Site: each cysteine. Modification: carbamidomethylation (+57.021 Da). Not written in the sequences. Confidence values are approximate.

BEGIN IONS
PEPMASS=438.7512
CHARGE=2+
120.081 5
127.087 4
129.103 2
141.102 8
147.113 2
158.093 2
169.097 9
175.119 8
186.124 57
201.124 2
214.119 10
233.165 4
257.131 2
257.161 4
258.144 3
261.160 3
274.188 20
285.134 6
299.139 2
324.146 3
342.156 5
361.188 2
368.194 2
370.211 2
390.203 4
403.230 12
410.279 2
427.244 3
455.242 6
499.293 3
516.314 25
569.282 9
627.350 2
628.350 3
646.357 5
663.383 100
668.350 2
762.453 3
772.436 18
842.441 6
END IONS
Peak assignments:
y1: 175.119
y2: 274.188
y3: 403.230
y4: 516.314
y5: 663.383
y6: 762.453
b2: 214.119
b3: 361.188
y1-NH3: 158.093
y2-NH3: 257.161
y4-NH3: 499.293
y5-NH3: 646.357
a2: 186.124
FI-CO internal: 233.165
FI internal: 261.160
FIE internal: 390.203
F immonium: 120.081
Best candidate: NVFIEVR [very strong, 99%]
Mods: none
Chemical formula: C40H65N11O11
Calculated mass: 875.4865 Da
Intensity explained: 72%
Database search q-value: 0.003
Protein match: ATP-dependent helicase brm (LOC113492515, A0A7E5VBY5)
Position in protein: 1611-1617
Organism: Trichoplusia ni
Order not fixed by the main ion series: none

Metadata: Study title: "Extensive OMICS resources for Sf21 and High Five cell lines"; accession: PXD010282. The study covers Spodoptera frugiperda and Trichoplusia ni. Protease: trypsin. Note that fragments of known charge are reported as if singly charged.